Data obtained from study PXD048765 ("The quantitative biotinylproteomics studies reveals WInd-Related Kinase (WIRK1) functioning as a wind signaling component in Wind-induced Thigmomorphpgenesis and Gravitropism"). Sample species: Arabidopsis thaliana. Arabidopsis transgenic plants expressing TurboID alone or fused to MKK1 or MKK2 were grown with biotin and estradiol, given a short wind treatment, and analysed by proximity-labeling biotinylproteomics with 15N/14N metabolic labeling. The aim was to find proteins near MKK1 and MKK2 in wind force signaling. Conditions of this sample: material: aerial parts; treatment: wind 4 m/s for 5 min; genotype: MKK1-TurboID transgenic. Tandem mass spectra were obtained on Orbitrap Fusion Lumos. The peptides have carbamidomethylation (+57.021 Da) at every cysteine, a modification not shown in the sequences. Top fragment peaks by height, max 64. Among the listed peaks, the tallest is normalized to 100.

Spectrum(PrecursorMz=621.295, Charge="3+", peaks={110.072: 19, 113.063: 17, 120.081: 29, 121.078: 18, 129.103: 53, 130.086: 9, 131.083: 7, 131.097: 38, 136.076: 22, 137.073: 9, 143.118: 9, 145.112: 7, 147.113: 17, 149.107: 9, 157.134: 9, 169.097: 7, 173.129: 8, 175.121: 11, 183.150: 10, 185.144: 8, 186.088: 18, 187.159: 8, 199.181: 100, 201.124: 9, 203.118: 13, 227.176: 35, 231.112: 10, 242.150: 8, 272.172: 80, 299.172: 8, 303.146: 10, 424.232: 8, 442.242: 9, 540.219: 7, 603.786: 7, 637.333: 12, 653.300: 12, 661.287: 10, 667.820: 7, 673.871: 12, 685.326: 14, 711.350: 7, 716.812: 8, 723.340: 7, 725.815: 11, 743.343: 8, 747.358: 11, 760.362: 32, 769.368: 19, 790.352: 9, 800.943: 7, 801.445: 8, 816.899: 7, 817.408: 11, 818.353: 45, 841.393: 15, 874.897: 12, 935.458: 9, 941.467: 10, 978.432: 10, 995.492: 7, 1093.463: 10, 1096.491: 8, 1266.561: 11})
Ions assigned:
175.121: y1
272.172: y2
540.219: y4
653.300: y5
790.352: y6
978.432: y8
1093.463: y9
603.786: y10^2
661.287: y11^2
725.815: y12^2
818.353: y14^2
874.897: y15^2
227.176: b2
442.242: y4-H3PO4
995.492: y9-H3PO4
716.812: y12-H2O^2
769.368: y14-H3PO4^2
199.181: a2
186.088: int(GQ)
299.172: int(LGQ)
110.072: Imm-H
Best candidate: ILGQEDLDSTHITS[+79.9663]PR
How sure: 0.90
Also possible: ILGQEDLDSTHIT[+79.9663]SPR 0.10
The fragments leave the site open.
Mods: phosphorylation on S14
Molecular formula: C75H125N22O31P
Share of listed intensity explained: 45%
Observed mass: 1860.863 Da